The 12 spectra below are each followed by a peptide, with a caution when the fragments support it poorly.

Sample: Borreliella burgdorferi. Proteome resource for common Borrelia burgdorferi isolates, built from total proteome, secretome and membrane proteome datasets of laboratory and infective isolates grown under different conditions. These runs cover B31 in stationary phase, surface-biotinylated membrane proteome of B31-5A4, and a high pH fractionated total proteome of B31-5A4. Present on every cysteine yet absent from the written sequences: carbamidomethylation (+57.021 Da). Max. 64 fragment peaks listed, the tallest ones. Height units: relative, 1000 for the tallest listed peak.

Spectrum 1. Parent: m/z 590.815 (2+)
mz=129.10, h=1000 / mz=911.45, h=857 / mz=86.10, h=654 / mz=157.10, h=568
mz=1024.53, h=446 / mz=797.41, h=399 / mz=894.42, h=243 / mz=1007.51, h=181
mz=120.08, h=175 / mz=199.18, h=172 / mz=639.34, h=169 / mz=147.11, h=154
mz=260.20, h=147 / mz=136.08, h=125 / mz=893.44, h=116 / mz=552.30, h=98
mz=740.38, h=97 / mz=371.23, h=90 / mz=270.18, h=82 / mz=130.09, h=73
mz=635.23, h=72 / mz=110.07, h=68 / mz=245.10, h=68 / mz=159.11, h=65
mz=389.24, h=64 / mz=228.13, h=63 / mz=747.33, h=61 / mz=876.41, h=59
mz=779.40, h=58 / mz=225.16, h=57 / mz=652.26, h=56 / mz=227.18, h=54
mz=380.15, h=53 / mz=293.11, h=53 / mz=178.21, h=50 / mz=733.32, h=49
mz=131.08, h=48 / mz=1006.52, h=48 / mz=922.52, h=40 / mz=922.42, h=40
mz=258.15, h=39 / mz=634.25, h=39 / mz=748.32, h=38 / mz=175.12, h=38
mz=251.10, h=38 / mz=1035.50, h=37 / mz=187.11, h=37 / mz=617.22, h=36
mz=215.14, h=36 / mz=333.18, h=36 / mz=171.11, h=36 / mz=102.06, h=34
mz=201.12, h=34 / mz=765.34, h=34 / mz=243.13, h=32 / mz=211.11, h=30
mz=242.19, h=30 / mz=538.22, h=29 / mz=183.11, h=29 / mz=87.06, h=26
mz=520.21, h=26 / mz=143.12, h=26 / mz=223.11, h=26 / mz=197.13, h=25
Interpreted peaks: y_1 = 147.11, y_2 = 260.20, y_3 = 389.24, y_4 = 552.30, y_5 = 639.34, y_6 = 740.38, y_7 = 797.41, y_8 = 911.45, y_9 = 1024.53, y_1-H2O = 129.10, y_1-NH3 = 130.09, y_2-H2O = 242.19, y_3-H2O = 371.23, y_7-H2O = 779.40, y_8-H2O = 893.44, y_8-NH3 = 894.42, y_9-H2O = 1006.52, y_9-NH3 = 1007.51, internal EI-CO = 215.14, internal SY-CO = 223.11, internal IN = 228.13, internal EI = 243.13, internal SY = 251.10, internal YE = 293.11, internal SYE = 380.15, immonium L/I = 86.10, immonium N = 87.06, immonium E = 102.06, immonium Y = 136.08
Candidate: (+42.01)-IINGTSYEIK via the M+1 peak
Conf.: 0.99

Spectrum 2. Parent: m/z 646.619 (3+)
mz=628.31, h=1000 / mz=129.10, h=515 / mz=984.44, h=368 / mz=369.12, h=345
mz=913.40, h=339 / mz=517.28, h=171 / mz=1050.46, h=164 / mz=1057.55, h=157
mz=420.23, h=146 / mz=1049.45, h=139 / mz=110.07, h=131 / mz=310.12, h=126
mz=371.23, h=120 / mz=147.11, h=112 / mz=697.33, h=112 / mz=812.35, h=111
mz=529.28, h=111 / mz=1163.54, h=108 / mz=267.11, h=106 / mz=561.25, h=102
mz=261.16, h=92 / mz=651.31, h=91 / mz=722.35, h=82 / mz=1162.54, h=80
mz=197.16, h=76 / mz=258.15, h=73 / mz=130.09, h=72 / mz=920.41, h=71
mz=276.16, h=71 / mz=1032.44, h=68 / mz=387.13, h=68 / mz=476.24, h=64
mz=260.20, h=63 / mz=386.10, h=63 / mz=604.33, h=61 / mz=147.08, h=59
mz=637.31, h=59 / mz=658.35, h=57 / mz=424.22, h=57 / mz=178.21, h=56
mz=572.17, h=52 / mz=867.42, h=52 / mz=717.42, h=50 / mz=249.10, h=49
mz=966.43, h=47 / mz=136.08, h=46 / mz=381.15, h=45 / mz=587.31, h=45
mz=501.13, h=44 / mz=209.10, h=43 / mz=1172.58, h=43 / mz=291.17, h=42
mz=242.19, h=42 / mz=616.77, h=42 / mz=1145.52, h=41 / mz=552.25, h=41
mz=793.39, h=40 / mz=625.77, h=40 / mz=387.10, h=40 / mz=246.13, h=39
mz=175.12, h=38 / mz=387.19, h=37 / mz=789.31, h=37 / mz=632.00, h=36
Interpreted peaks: -
Candidate: unassigned

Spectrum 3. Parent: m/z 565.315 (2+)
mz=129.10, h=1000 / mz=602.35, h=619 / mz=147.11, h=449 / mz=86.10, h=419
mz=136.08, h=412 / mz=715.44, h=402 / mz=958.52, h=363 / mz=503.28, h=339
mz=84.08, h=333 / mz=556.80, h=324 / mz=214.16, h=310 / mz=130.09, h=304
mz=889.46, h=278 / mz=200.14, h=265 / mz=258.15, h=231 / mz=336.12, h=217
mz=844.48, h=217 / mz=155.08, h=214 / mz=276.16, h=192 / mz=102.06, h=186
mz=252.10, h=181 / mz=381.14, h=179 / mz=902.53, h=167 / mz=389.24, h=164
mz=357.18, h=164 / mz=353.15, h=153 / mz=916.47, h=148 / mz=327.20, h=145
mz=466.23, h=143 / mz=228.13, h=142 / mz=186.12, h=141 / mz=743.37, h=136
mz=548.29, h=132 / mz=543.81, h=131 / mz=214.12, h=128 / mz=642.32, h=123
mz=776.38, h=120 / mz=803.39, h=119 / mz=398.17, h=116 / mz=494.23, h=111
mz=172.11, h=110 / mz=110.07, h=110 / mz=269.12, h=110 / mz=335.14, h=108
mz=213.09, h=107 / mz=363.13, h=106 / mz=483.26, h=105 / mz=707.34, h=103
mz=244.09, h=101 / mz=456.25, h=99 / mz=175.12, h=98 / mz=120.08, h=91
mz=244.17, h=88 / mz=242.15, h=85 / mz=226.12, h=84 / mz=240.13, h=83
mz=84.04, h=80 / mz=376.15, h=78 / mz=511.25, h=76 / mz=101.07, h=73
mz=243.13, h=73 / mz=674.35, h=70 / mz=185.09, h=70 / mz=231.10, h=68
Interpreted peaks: -
Candidate: unknown

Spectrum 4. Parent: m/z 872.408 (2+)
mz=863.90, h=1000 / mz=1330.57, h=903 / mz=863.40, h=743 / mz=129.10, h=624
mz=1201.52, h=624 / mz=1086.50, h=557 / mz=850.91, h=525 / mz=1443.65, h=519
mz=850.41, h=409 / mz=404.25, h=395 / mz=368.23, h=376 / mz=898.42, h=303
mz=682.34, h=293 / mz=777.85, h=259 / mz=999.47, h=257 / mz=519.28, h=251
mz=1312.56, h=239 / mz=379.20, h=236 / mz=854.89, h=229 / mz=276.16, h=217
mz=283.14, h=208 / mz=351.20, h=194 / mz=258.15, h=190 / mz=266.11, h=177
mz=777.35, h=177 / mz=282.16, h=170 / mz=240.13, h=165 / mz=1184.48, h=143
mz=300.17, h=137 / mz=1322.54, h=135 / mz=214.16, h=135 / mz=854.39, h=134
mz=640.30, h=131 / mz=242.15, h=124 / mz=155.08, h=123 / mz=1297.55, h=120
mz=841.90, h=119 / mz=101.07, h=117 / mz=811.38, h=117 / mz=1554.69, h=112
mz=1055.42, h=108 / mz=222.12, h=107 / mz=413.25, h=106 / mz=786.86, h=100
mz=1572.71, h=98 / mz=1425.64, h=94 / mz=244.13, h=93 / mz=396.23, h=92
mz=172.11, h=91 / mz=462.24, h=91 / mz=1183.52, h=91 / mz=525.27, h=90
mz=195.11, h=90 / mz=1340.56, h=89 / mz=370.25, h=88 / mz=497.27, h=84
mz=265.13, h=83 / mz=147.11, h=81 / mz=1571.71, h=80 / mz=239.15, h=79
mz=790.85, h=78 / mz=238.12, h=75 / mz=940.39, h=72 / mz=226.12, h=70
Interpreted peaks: -
Candidate: unidentified

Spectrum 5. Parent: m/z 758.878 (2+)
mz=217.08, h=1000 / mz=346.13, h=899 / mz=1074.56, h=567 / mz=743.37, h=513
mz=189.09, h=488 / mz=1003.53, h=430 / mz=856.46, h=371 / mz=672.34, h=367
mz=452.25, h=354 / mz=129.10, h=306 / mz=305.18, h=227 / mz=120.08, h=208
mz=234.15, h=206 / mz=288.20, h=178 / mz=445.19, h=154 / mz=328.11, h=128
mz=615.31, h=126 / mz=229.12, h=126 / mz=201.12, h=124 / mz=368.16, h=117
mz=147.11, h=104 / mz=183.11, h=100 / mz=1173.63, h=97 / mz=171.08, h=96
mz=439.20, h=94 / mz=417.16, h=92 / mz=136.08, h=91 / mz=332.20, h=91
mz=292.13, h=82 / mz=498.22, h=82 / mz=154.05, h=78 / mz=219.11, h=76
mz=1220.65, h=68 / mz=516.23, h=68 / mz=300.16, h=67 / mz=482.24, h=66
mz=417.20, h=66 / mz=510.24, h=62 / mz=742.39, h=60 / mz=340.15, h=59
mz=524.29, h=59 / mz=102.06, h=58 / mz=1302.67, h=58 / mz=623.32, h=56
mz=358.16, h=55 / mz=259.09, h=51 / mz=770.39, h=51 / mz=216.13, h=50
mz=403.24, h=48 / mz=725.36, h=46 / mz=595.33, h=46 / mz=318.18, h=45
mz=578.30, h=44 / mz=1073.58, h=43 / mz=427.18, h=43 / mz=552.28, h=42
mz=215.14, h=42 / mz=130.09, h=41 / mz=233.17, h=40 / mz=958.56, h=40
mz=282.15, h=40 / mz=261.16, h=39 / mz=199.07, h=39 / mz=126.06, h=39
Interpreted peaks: -
Candidate: no reliable match

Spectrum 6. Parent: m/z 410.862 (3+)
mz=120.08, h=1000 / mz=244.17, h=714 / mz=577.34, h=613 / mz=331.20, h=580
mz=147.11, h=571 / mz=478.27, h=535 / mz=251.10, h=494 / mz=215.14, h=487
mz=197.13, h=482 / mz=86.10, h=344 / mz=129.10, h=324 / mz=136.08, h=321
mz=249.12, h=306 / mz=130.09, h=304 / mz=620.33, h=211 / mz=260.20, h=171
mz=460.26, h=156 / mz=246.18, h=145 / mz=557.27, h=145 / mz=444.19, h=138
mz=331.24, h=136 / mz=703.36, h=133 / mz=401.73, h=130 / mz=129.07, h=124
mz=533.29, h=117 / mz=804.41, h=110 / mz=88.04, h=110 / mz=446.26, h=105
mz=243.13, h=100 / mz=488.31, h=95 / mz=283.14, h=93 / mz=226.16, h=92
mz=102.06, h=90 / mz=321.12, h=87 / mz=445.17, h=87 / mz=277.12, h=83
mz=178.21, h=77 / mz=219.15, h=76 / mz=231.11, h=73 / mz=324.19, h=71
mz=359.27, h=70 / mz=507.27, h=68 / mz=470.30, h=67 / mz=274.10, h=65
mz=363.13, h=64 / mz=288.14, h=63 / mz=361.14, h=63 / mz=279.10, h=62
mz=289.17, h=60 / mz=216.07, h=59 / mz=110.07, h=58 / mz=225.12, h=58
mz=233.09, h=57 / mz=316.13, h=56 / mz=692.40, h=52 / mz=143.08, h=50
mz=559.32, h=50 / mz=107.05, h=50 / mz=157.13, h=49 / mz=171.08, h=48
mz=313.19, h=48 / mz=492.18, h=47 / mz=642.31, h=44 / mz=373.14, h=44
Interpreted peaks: y_1 = 147.11, y_2 = 246.18, y_3^2+ = 197.13, b_4 = 444.19, y_1-H2O = 129.10, y_1-NH3 = 130.09, a_1 = 88.04, immonium F = 120.08
Candidate: N(+0.98)RDGGT(+79.97)RFVK
Conf.: 0.90
Alternatives: NRDGGT(+79.97)RFVK via the M+1 peak [0.05]
The extra dalton could be deamidation or an isotope peak.

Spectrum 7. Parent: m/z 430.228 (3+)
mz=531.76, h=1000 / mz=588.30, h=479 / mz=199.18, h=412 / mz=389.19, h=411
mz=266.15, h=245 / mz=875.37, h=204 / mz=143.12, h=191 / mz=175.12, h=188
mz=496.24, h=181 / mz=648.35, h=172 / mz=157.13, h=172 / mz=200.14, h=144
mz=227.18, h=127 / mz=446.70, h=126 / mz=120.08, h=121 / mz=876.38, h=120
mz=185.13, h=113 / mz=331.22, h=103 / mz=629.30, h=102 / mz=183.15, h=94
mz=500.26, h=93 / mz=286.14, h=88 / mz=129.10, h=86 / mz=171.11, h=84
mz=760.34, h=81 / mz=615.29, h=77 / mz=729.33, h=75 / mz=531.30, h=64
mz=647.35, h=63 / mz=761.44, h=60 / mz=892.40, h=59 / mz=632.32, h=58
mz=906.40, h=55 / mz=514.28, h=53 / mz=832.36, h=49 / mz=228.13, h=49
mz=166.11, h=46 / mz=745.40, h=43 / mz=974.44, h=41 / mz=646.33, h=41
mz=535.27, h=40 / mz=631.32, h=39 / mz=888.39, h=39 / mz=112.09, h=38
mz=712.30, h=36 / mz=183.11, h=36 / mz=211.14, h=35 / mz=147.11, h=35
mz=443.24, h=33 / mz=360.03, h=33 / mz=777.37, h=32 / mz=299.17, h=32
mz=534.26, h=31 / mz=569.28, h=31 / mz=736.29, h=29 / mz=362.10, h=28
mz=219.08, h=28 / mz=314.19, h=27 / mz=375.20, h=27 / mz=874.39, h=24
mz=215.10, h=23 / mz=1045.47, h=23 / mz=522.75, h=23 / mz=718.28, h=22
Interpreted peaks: -
Candidate: not identified

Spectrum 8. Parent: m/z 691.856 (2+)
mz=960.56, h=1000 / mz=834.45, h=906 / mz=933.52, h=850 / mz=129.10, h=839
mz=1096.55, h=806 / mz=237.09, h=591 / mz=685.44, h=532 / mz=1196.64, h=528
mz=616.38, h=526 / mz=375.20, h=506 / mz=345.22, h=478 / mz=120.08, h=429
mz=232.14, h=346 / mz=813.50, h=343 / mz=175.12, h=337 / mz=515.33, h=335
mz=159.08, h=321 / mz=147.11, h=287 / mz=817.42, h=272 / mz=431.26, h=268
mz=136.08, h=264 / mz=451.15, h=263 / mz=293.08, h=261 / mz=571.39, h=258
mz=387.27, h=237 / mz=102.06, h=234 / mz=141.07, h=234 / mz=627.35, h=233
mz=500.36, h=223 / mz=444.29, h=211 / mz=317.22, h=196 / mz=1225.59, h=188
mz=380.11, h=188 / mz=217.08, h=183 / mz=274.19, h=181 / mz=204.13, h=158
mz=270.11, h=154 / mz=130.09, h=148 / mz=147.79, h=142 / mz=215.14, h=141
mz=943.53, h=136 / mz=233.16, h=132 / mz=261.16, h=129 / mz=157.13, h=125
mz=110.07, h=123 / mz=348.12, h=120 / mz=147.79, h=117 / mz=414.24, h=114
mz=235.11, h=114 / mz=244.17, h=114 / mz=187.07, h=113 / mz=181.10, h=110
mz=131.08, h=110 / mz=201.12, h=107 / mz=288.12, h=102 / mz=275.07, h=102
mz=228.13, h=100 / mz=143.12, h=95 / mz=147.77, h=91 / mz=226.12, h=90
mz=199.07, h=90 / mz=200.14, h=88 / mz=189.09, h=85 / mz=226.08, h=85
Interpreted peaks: -
Candidate: not identified

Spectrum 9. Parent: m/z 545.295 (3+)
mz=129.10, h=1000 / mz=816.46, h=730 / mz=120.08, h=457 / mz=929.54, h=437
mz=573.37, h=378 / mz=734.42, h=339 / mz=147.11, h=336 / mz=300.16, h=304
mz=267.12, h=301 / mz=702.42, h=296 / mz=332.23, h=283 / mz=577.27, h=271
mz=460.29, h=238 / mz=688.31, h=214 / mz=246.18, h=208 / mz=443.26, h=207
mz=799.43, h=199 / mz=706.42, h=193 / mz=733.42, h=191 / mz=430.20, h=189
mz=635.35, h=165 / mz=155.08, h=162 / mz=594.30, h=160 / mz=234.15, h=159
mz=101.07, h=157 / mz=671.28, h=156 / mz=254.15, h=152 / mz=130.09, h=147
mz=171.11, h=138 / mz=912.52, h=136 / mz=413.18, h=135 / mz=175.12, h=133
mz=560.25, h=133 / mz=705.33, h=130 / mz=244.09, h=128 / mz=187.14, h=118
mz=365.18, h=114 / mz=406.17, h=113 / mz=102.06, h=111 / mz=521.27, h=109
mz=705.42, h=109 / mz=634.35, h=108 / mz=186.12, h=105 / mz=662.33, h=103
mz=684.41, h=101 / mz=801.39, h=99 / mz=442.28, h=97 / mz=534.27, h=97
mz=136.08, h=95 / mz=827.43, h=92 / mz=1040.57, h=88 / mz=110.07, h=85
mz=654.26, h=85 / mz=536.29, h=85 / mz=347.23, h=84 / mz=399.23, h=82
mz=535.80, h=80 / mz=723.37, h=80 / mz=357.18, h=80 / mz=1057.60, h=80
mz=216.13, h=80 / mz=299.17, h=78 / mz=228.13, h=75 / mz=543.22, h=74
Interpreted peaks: -
Candidate: unknown

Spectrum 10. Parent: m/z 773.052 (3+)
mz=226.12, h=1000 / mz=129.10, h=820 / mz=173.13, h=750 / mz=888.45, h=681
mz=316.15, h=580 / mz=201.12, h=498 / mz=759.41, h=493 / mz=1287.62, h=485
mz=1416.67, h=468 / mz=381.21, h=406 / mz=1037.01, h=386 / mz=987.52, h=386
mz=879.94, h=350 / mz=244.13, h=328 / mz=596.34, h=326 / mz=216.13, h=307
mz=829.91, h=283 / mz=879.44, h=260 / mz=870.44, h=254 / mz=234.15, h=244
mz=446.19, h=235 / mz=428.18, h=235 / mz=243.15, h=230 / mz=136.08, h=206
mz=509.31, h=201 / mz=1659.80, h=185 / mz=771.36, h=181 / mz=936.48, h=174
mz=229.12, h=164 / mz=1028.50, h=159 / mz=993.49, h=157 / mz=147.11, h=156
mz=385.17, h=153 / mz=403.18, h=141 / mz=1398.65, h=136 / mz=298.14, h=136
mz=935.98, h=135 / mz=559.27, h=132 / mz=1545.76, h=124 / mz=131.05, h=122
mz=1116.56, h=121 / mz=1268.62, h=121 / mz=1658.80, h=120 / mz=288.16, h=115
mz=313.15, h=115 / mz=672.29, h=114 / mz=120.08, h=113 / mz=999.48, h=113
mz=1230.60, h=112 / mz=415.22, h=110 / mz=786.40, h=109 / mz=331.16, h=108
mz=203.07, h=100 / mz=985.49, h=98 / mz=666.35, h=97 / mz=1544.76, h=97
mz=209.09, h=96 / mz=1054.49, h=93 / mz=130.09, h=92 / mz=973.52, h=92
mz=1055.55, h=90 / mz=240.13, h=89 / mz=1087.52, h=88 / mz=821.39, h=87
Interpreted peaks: y_1 = 147.11, y_2 = 234.15, y_3 = 381.21, y_4 = 509.31, y_5 = 596.34, y_6 = 759.41, y_7 = 888.45, y_8 = 987.52, y_9 = 1116.56, y_10 = 1230.60, y_11 = 1287.62, y_12 = 1416.67, y_13 = 1544.76, y_14 = 1658.80, y_14^2+ = 829.91, y_15^2+ = 879.44, y_16^2+ = 935.98, y_17^2+ = 993.49, y_18^2+ = 1037.01, y_1-H2O = 129.10, y_1-NH3 = 130.09, y_2-H2O = 216.13, y_7-H2O = 870.44, y_12-H2O = 1398.65, y_14-NH3^2+ = 821.39, internal IS-CO = 173.13, internal IS = 201.12, internal SD = 203.07, internal DI = 229.12, internal NK = 243.15, internal ISD-H2O = 298.14, internal ISD = 316.15, internal SDIV = 415.22, immonium F = 120.08, immonium Y = 136.08, y_15^2+ iso1 = 879.94, y_16^2+ iso1 = 936.48, y_13 iso1 = 1545.76, y_14 iso1 = 1659.80
Candidate: (+42.01)-SISDIVNKEGNEVEYSKFSK via the M+2 peak
Conf.: 0.99

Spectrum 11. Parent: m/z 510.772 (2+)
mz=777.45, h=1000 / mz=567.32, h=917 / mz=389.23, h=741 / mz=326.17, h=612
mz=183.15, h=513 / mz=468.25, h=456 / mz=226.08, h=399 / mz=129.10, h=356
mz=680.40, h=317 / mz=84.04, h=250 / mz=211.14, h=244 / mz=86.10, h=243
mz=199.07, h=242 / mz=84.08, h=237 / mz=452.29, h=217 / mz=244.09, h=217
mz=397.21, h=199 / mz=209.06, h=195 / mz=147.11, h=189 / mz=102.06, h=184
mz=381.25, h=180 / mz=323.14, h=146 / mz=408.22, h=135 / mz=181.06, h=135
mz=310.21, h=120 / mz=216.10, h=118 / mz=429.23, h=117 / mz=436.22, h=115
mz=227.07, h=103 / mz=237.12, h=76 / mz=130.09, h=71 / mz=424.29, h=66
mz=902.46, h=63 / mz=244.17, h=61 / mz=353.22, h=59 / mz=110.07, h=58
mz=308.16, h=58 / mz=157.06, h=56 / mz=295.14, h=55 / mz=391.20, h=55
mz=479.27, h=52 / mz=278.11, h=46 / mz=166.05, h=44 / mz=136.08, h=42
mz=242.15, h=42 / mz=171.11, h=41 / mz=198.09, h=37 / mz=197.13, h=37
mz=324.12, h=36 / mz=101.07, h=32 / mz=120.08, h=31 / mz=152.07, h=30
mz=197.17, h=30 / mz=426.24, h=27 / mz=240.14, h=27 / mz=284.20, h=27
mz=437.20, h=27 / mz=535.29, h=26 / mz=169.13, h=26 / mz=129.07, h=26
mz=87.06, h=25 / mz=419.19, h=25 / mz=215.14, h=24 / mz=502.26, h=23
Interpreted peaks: y_1 = 147.11, y_6 = 777.45, b_1 = 157.06, b_2 = 244.09, y_1-H2O = 129.10, y_1-NH3 = 130.09, b_2-H2O = 226.08, b_2-NH3 = 227.07, a_1 = 129.07, a_2 = 216.10, p-NH3^2+ = 502.26, immonium E-H2O = 84.04, immonium K-NH3 = 84.08, immonium L/I = 86.10, immonium N = 87.06, immonium Q = 101.07, immonium E = 102.06, immonium F = 120.08
Candidate: (+42.01)-NSQFLLEK
Conf.: 0.99

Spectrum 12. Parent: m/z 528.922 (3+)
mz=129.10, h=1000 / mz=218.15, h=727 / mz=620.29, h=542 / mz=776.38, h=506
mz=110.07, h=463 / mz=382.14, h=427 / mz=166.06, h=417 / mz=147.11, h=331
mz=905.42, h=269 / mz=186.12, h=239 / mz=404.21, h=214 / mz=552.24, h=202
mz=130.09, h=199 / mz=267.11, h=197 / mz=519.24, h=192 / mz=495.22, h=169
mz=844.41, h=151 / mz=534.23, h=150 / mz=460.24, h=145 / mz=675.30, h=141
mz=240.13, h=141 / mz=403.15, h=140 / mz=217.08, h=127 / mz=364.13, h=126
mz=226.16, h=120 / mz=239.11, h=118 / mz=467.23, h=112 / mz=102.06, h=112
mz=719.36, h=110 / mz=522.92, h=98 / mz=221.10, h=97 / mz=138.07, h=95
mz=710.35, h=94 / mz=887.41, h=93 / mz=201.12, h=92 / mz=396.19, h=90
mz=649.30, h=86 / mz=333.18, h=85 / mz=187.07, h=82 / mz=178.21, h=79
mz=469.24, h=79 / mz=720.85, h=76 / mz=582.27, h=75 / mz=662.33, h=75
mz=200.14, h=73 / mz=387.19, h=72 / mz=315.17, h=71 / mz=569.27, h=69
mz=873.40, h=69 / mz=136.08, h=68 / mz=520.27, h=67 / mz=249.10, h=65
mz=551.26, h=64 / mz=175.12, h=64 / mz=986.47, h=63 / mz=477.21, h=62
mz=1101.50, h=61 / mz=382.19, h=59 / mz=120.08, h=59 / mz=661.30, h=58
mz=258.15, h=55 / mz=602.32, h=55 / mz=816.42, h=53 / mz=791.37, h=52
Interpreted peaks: y_1 = 147.11, y_2 = 218.15, y_3 = 333.18, b_4 = 519.24, b_5 = 620.29, b_6 = 719.36, b_9^2+ = 569.27, y_1-H2O = 129.10, y_1-NH3 = 130.09, y_2-H2O = 200.14, y_2-NH3 = 201.12, y_3-H2O = 315.17, b_11-H2O^2+ = 675.30, a_1 = 102.06, p-H2O^3+ = 522.92, internal FN(+0.98)RD = 534.23, immonium F = 120.08
Candidate: EFELTVFN(+0.98)RDDAK
Conf.: 0.95